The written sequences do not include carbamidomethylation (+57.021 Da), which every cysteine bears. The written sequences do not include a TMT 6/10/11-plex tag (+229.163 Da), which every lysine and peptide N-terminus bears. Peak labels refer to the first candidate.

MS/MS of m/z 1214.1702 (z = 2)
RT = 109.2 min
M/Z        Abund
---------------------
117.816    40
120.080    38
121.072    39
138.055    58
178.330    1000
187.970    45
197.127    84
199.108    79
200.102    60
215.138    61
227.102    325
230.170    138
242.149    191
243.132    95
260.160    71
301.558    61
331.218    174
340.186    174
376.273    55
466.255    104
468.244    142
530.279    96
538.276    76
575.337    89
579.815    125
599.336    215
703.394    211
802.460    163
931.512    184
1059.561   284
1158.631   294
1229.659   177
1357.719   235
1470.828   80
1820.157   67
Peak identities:
* 260.160 = y2
* 599.336 = y5
* 331.218 = b1
* 575.337 = b3
* 703.394 = b4
* 802.460 = b5
* 931.512 = b6
* 1059.561 = b7
* 1158.631 = b8
* 1229.659 = b9
* 1357.719 = b10
* 1470.828 = b11
* 242.149 = y2-H2O
* 243.132 = y2-NH3
* 197.127 = LT-H2O internal
* 199.108 = PE-CO internal
* 200.102 = AQ internal
* 215.138 = LT internal
* 227.102 = PE internal
* 340.186 = PEL internal
* 468.244 = PELQ internal
* 120.080 = immonium F
* 230.170 = intact tag
Peptide matches: {"TPFQVEQVAQLLTGSPELQL": "very strong"}
Modified residues: only the fixed ones; Precursor mass error: -0.1 ppm; Backbone bonds with an ion: 12 of 19; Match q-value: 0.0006; From protein: m7GpppX diphosphatase (DCPS, Q96C86); Precursor neutral mass: 2426.326 Da; Cleavage: one end was not made by the enzyme; Residues whose order the peaks leave open: P2-F3, L12-S15, P16-L18, Q19-L20

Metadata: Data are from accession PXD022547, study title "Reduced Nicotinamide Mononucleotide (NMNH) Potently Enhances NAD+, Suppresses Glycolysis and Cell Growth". Species sampled: Homo sapiens. The study tests whether reduced nicotinamide mononucleotide (NMNH) raises NAD+ and NADH more strongly than NMN and how it affects glycolysis, the TCA cycle and cell growth. Proteomics of human cultured cells treated with NMNH or control used TMT sixplex labelling, so each run holds a mix of conditions, apparently split into HPLC fractions. Conditions of this sample: material: cultured cells. Protein cleavage by trypsin. Instrument: Orbitrap Fusion Lumos; fragmentation: HCD.